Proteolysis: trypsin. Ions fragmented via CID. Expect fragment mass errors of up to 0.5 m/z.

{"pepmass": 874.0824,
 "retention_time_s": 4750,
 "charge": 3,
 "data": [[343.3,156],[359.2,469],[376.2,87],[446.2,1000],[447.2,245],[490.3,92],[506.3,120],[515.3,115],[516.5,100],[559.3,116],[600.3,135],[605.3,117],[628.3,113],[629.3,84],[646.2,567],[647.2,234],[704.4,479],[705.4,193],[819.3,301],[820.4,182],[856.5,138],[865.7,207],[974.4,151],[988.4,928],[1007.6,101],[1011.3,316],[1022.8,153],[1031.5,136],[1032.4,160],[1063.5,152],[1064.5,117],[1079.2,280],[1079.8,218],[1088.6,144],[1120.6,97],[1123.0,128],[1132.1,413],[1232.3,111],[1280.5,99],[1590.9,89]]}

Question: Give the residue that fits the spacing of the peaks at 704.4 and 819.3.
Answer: The distance between the peaks is 114.9, which fits the residue mass of aspartate (D), 115.0.

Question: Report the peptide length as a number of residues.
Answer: It contains 20 residues.

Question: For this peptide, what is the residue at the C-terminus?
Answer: R (arginine).

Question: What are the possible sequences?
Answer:
#1 (tmt)-IYVVDPFSEC(cam)C(cam)M(ox)DISLSPSR: high, 99%

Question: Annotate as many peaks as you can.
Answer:
446.2 → y4
988.4 → b14(2+)
646.2 → y6
704.4 → b4
359.2 → y3
819.3 → b5
1079.2 → b16-H2O(2+)
447.2 → y4 M+1
647.2 → y6 M+1
705.4 → b4 M+1
820.4 → b5 M+1
343.3 → b1
1063.5 → b7
856.5 → y8-H2O
1031.5 → b15(2+)
506.3 → b2
605.3 → b3
1064.5 → b7 M+1
559.3 → y5
628.3 → y6-H2O

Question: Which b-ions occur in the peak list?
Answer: b1, b2, b3, b4, b5, b7, b14 and b15.